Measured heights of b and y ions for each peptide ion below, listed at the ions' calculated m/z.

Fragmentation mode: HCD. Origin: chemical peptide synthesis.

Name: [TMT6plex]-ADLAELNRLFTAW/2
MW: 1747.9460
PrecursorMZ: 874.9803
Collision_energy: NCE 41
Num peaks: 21
205.097 18 y1
276.134 10 y2
301.207 22 b1
416.234 100 b2
529.318 28 b3
556.817 16 b8^2
600.355 36 b4
613.359 3 b9^2
686.893 4 b10^2
729.398 64 b5
737.417 5 b11^2
772.935 4 b12^2
793.436 5 y6
842.482 20 b6
907.478 4 y7
956.525 9 b7
1020.562 9 y8
1149.605 4 y9
1220.642 5 y10
1333.726 15 y11
1448.753 3 y12

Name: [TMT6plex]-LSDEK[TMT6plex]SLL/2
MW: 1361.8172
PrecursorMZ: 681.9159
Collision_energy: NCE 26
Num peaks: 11
343.254 29 b1
430.286 6 b2
516.310 19 b5^2
545.313 68 b3
559.827 31 b6^2
616.369 100 b7^2
674.356 17 b4
689.476 17 y4
818.518 59 y5
933.545 8 y6
1020.577 31 y7

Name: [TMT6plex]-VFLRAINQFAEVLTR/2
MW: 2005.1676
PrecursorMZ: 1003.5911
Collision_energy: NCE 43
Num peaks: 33
175.119 95 y1
276.167 20 y2
329.239 100 b1
389.251 12 y3
476.307 68 b2
488.319 43 y4
522.332 14 b7^2
586.361 47 b8^2
589.391 34 b3
617.362 8 y5
659.895 43 b9^2
688.399 12 y6
695.414 51 b10^2
745.492 13 b4
759.935 76 b11^2
765.941 2 y13^2
809.469 9 b12^2
816.529 4 b5
835.467 11 y7
866.011 2 b13^2
916.535 4 b14^2
929.613 5 b6
963.526 10 y8
1043.656 18 b7
1077.569 15 y9
1171.715 12 b8
1190.653 19 y10
1261.690 28 y11
1318.783 7 b9
1389.820 8 b10
1518.863 20 b11
1617.931 4 b12
1832.063 7 b14

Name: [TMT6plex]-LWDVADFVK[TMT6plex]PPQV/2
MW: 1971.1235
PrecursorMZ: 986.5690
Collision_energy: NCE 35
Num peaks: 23
246.145 2 y2
343.198 20 y3
343.254 44 b1
440.250 100 y4
529.334 13 b2
644.361 71 b3
743.429 22 b4
766.948 81 b9^2
797.508 29 y5
814.466 13 b5
815.474 13 b10^2
896.577 5 y6
928.030 11 b12^2
929.493 55 b6
1043.645 12 y7
1076.561 30 b7
1158.672 7 y8
1175.630 29 b8
1229.709 7 y9
1328.778 5 y10
1443.804 2 y11
1532.888 16 b9
1629.884 3 y12

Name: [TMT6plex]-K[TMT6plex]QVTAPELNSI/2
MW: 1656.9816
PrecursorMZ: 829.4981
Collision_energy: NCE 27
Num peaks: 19
219.134 6 y2
333.177 7 y3
446.261 4 y4
493.824 35 b5^2
542.350 4 b6^2
587.428 5 b1
606.871 59 b7^2
663.413 72 b8^2
672.356 37 y6
715.487 3 b2
720.435 100 b9^2
743.393 7 y7
763.951 68 b10^2
814.555 9 b3
844.441 2 y8
915.603 10 b4
986.640 29 b5
1212.735 6 b7
1325.819 5 b8

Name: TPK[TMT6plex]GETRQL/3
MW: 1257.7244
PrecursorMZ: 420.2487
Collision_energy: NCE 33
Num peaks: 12
132.102 2 y1
199.108 10 b2
260.160 1 y2
278.686 6 b3^2
307.197 6 b4^2
416.262 3 y3
500.293 3 b7^2
517.309 35 y4
530.819 100 y7^2
579.346 48 y8^2
646.352 7 y5
703.373 51 y6